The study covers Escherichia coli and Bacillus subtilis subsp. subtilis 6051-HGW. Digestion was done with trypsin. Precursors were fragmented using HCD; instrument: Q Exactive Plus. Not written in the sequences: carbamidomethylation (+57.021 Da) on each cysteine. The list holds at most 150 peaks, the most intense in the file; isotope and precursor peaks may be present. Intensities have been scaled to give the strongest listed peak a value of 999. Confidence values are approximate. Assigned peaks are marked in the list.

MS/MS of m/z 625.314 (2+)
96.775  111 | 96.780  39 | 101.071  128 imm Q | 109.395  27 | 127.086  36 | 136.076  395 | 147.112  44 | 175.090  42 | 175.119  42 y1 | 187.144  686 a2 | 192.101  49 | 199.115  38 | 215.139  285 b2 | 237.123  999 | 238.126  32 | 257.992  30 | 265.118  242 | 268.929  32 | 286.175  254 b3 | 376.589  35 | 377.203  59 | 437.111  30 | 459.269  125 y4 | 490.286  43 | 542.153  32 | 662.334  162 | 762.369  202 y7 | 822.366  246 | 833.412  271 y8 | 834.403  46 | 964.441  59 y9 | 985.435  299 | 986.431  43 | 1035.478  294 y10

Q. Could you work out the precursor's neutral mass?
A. Evaluating 2 × (m/z − 1.00728) gives 1248.613 Da.

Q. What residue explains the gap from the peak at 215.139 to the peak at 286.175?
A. A difference of 71.036 is observed; it matches alanine (A), residue mass 71.037.

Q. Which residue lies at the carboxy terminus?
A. The residue is arginine (R).

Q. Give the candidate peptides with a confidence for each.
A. TIAMASTDGVQR
ID confidence: almost certain
Probable second peptide in the scan: TYYCGDITEK (2+), giving 147.112 = y1 | 265.118 = b2 | 377.203 = y3 | 490.286 = y4 | 662.334 = y6 | 822.366 = y7 | 985.435 = y8